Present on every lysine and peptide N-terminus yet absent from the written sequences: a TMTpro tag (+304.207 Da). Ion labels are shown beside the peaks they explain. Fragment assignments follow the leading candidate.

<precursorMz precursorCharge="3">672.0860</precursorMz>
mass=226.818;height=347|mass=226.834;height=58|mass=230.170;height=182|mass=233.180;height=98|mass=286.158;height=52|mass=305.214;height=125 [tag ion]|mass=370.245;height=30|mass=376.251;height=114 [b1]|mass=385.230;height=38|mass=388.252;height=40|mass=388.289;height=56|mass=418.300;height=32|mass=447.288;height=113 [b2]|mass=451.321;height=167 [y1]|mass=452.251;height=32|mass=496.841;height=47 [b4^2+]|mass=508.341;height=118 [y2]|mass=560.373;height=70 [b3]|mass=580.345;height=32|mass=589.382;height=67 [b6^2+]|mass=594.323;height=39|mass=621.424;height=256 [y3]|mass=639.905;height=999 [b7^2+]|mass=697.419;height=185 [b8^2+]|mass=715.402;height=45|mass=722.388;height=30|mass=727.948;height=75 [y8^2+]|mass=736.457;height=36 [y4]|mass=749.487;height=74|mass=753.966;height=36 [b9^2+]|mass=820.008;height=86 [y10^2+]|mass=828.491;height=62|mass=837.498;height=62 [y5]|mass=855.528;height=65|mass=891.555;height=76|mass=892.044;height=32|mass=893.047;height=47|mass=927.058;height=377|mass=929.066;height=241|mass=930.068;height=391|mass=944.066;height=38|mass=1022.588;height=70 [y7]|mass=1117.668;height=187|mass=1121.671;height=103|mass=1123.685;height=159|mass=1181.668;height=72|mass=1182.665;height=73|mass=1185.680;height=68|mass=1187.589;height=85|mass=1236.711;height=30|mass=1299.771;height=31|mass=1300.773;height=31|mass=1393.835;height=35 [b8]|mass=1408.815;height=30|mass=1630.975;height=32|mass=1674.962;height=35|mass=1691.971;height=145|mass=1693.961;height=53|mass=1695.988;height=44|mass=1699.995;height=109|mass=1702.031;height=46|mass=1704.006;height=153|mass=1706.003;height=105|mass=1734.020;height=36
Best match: AAIKGQTDLGK
How sure: almost certain
Formula: C71[13C]21H159N17[15N]6O25; Matched intensity: 39%; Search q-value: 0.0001; Protein: Adenylate kinase (adk, P61115); Residues: 37-47; Precursor neutral mass: 2013.236 Da; Stretches of unproven order: G5-Q6
Looks chimeric with: M[Oxidation]AAGAGIK, 2+, precursor 671.90. Ions: b3 594.323, b5 722.388, y5 749.487, y7 891.555

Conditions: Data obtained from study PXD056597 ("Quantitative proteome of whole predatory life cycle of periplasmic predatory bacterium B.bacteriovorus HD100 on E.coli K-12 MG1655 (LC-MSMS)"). The biological material was derived from Bdellovibrio bacteriovorus HD100. Sample conditions: strain: HD100 and K-12 MG1655; material: cell pellet; genotype: wild type; medium: Ca/HEPES buffer. Proteins were cut into peptides with trypsin. Spectra from Orbitrap Fusion Lumos.